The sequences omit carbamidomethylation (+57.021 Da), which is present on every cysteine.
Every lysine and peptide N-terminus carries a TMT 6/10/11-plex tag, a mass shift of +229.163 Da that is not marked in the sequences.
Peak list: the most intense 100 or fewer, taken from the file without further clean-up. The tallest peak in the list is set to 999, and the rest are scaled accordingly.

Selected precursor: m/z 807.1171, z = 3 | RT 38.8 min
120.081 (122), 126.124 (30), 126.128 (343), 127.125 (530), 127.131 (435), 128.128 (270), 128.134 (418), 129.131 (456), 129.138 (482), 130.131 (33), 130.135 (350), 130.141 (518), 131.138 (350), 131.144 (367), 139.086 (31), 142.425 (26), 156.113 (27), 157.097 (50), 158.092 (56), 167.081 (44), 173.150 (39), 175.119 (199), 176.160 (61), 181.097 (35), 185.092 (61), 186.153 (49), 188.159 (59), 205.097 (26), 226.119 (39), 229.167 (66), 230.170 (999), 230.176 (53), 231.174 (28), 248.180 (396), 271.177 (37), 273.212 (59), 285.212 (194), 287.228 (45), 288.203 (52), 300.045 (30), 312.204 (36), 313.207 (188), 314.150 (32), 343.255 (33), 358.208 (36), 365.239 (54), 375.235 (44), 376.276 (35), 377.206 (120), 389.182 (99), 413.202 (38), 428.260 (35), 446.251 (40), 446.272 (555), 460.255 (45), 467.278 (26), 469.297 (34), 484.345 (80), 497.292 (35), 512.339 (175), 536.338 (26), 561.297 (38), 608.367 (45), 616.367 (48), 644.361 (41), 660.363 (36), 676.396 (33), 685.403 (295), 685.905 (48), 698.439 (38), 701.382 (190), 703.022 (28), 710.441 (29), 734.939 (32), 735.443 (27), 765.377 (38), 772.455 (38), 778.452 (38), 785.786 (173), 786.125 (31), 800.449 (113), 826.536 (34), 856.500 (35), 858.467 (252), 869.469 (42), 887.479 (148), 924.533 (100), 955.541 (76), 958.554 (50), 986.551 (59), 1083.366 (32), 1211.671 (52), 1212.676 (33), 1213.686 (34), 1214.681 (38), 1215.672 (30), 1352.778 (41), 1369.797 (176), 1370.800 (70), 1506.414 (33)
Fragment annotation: 230.170: whole tag, 446.272: y4, 127.125: reporter ion, 130.141: reporter ion, 129.138: reporter ion, 129.131: reporter ion, 127.131: reporter ion, 128.134: reporter ion, 131.144: reporter ion, 130.135: reporter ion, 131.138: reporter ion, 126.128: reporter ion, 685.403: y11^2+, 128.128: reporter ion, 858.467: y8, 175.119: y1, 701.382: b5-CH4SO, 1369.797: y11, 512.339: int. PGK, 785.786: p-CH4SO^3+, 887.479: b7-CH4SO, 120.081: imm F, 377.206: b1, 800.449: b6-CH4SO, 389.182: int. PSFG, 1370.800: y11 isotope, 986.551: b8-CH4SO, 158.092: y1-NH3, 288.203: y2, 685.905: y11^2+ isotope, 608.367: y9^2+, 375.235: y3, 1352.778: y11-NH3, 644.361: b4-CH4SO, 778.452: y13^2+, 413.202: int. PTVD, 561.297: b3, 765.377: b5, 271.177: y2-NH3, 660.363: y6, 358.208: y3-NH3, 856.500: y15^2+, 497.292: b3-CH4SO, 428.260: y4-H2O, 130.131: reporter ion, 676.396: y11-H2O^2+, 734.939: y12^2+, 786.125: p-CH4SO^3+ isotope, 126.124: reporter ion, 710.441: int. PGKPT, 231.174: whole tag isotope, 735.443: y12^2+ isotope
Match: M(ox)PSFGVSVPGKPTVDASLR
Confidence: 0.99
Calculated monoisotopic mass: 2418.3347 Da
Matched intensity: 77%

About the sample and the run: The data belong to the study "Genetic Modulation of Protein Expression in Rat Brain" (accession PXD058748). This one is from Rattus norvegicus. Sample conditions: material: whole brain. Protein digestion was performed with trypsin. Acquisition: HCD on Orbitrap Fusion.